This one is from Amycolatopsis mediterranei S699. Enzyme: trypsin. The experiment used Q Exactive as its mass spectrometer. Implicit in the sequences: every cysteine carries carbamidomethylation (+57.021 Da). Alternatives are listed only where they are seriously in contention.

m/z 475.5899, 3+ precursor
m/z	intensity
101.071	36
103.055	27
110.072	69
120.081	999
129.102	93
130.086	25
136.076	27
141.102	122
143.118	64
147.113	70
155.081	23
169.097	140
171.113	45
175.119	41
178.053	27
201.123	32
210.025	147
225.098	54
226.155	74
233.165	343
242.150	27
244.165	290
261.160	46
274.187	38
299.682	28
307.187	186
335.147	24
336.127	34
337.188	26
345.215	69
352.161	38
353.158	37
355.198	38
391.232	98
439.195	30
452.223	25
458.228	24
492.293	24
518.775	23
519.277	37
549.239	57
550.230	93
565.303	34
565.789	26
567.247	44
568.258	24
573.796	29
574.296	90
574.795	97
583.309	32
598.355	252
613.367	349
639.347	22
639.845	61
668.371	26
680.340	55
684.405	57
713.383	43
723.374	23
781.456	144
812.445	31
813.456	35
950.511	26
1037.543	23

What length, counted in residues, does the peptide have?
13 residues in total.

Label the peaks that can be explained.
y1 +K 147.113
y2 +P 244.165
y3 +T 345.215
y6 +PGV 598.355
y6 2+ 299.682
y7 +D 713.383
y8 +V 812.445
y10 2+ +SH 518.775
y12 2+ +LQ 639.347
b2 +FL 261.160
y1-H2O 129.102
y1-NH3 130.086
y2-H2O 226.155
y5-H2O 2+ 242.150
y11-H2O 2+ 573.796
y11-NH3 2+ 574.296
a2 233.165
PG internal 155.081
VT internal 201.123
SH internal 225.098
QSH-H2O internal 335.147
HVD internal 352.161
QSH internal 353.158
PGVT internal 355.198
SHVD internal 439.195
QSHV internal 452.223
immonium Q 101.071
immonium H 110.072
immonium F 120.081
y11-NH3 2+ iso1 574.795

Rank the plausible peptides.
FLQSHVDPGVTPK (0.99)

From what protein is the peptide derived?
5-methyltetrahydropteroyltriglutamate-homocysteine S-methyltransferase (RAM_01990, A0A9R0NQR9), residues 124 to 136.

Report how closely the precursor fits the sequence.
Expected m/z 475.5893; deviation +1.3 ppm.

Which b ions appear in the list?
b2.